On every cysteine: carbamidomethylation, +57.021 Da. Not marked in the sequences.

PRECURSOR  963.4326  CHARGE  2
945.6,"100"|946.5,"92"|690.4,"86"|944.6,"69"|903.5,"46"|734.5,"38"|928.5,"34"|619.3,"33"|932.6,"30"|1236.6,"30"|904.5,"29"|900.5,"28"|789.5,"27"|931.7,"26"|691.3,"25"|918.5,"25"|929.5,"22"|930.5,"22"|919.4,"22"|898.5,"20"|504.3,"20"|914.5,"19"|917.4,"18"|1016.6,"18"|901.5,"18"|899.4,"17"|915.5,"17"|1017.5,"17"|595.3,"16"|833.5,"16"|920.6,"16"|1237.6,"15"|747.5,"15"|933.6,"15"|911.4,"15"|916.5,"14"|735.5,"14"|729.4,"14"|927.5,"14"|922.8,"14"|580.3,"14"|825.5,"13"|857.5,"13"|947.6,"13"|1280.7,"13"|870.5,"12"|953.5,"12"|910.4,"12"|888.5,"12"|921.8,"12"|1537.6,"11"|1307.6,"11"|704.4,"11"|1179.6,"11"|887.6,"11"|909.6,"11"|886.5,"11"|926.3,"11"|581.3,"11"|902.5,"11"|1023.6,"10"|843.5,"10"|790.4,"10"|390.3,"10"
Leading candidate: M[Oxidation]IQEQTM[Dioxidation]LNVADNSGAR (confidence 90%)
Chemical formula: C75H128N24O31S2
Precursor error: -5.8 ppm
Matched intensity: 34%
Marked peaks:
690.4	y7
903.5	y9
619.3	y6
1236.6	b10
904.5	y9+i
789.5	y8
691.3	y7+i
504.3	y5
1016.6	y10
833.5	y15(2+)
1237.6	b10+i
747.5	b6
729.4	b6-H2O
1280.7	y12
910.4	b7
1537.6	y14
1307.6	b11
1179.6	y11
886.5	y9-NH3
1023.6	b8
790.4	y8+i
390.3	y4

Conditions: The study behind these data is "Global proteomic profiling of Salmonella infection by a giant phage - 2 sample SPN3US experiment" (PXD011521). Enzyme: trypsin. Run on LTQ Orbitrap Velos. The fragment scans are low resolution (about ±0.5 m/z).